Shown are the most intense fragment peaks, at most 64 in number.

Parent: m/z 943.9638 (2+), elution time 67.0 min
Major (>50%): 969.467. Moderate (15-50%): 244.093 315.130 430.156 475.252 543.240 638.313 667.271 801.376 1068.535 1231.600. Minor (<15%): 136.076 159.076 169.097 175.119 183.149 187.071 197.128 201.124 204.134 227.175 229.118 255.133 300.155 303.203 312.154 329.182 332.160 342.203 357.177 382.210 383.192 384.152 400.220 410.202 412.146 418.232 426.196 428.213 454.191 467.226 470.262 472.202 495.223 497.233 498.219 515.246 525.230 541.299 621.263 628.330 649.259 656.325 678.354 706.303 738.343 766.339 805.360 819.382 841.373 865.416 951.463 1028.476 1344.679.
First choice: DAGADLIYVPAYYGDVGK
Estimated confidence: firm
Theoretical neutral mass: 1885.9098 Da | Share of listed intensity explained: 78% | Stretches of unproven order: D1-A2, P10-A11, G17-K18
Peak assignments: 136.076 is Y immonium, 159.076 is a2, 169.097 is internal PA, 187.071 is b2, 197.128 is internal VP, 201.124 is internal DL-CO, 204.134 is y2, 227.175 is internal LI, 229.118 is internal DL, 244.093 is b3, 300.155 is internal ADL, 303.203 is y3, 315.130 is b4, 332.160 is internal PAY, 342.203 is internal DLI, 357.177 is internal GADL, 400.220 is y4-H2O, 412.146 is b5-H2O, 418.232 is y4, 430.156 is b5, 475.252 is y5, 495.223 is internal PAYY, 515.246 is a6, 525.230 is b6-H2O, 543.240 is b6, 628.330 is a7, 638.313 is y6, 656.325 is b7, 667.271 is internal PAYYGD, 801.376 is y7, 819.382 is b8, 951.463 is y9-H2O, 969.467 is y9, 1068.535 is y10, 1231.600 is y11, 1344.679 is y12

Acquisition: Source species: Moorella thermoacetica ATCC 39073. Sample conditions: strain: ATCC 39073; material: spores; treatment: sporulation at 55 °C; medium: meat liver agar; extract: total spore protein extract. Proteins were subjected to digestion with trypsin. Run on Exactive Plus, fragmented with HCD.